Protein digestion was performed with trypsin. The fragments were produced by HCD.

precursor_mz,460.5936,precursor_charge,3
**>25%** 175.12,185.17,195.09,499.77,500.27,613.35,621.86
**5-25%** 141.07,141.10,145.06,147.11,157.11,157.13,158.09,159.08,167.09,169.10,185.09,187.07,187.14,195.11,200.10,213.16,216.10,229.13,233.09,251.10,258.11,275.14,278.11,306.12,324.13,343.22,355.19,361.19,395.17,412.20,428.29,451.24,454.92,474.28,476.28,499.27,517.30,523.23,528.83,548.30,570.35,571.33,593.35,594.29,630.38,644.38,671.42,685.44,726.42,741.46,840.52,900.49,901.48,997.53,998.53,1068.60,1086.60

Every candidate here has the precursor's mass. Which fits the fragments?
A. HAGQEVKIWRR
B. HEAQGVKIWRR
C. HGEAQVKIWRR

HGEAQVKIWRR, candidate C.

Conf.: 0.99
Fragment annotation:
ion	m/z
y(1)-H2O	157.11
y(1)-NH3	158.09
int(GE-CO)	159.08
a(2)	167.09
y(1)	175.12
int(GE)	187.07
b(2)	195.09
int(AQ)	200.10
int(GEA)	258.11
b(3)-H2O	306.12
b(3)	324.13
b(4)	395.17
precursor-NH3 3+	454.92
y(3)-NH3	500.27
y(3)	517.30
b(5)	523.23
y(8) 2+	528.83
y(9) 2+	593.35
y(4)-NH3	613.35
y(10) 2+	621.86
y(4)	630.38
y(5)-NH3	741.46
y(6)-NH3	840.52